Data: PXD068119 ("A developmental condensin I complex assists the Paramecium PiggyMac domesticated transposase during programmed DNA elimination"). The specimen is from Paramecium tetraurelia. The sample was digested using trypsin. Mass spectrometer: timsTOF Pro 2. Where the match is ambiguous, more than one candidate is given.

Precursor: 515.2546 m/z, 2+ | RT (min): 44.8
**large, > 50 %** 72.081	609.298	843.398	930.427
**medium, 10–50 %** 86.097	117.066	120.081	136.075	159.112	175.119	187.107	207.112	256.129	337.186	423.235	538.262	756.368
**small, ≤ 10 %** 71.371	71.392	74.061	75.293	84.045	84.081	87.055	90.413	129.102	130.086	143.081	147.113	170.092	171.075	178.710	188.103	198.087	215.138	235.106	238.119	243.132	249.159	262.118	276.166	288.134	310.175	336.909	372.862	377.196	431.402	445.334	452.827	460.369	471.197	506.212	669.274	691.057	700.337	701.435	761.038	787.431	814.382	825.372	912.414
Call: VSSFADFTR (confidence 99%)
Mods: none
Theoretical neutral mass: 1028.4927 Da
Matched intensity: 72%
Cleavage: one end was not made by the enzyme
What each peak is: Imm-V (72.08) | Imm-T (74.06) | Imm-F (120.08) | a2 (159.11) | y1 (175.12) | b2 (187.11) | int(SF-CO) (207.11) | int(SF) (235.11) | b3-H2O (256.13) | y2 (276.17) | y3 (423.24) | y4 (538.26) | y5 (609.30) | y6 (756.37) | y7 (843.40) | y8-H2O (912.41) | y8 (930.43)